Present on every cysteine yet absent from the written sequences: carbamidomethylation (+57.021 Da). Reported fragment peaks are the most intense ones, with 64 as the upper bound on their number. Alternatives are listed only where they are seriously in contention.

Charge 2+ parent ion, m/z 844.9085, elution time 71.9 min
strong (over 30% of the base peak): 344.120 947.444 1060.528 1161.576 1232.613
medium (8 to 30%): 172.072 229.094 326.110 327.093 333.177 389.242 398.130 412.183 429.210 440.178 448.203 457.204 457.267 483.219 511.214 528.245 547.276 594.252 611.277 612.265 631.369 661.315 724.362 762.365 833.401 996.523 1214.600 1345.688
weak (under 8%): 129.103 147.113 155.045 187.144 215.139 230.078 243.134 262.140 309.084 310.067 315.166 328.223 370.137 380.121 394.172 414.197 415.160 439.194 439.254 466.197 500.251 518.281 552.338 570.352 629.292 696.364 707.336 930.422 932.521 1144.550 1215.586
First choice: NGGDIATINATNVDADK (99%)
Molecular formula: C68H113N21O29
Calculated monoisotopic mass: 1687.8013 Da
Explained intensity: 80%
Backbone bonds with an ion: 15 of 16
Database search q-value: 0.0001
Neutral mass: 1687.802 Da
Stretches of unproven order: N1-G2
Identified fragments: y1-H2O at 129.10; y1 at 147.11; b2-NH3 at 155.05; b2 at 172.07; internal TI-CO at 187.14; internal TI at 215.14; b3 at 229.09; internal GGD at 230.08; y2 at 262.14; y3-H2O at 315.17; b4-H2O at 326.11; b4-NH3 at 327.09; y3 at 333.18; b4 at 344.12; a5 at 429.21; b5-H2O at 439.19; b5-NH3 at 440.18; y4 at 448.20; b5 at 457.20; a6 at 500.25; b6-NH3 at 511.21; b6 at 528.25; y5 at 547.28; b7-H2O at 611.28; b7-NH3 at 612.27; b7 at 629.29; y6 at 661.32; b8-H2O at 724.36; y7 at 762.37; y8 at 833.40; y9-NH3 at 930.42; y9 at 947.44; y10 at 1060.53; y11-NH3 at 1144.55; y11 at 1161.58; y12-H2O at 1214.60; y12-NH3 at 1215.59; y12 at 1232.61; y13 at 1345.69

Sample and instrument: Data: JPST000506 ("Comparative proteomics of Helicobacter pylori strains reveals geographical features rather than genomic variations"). Sample details: organism: Helicobacter pylori. For digestion, trypsin was used.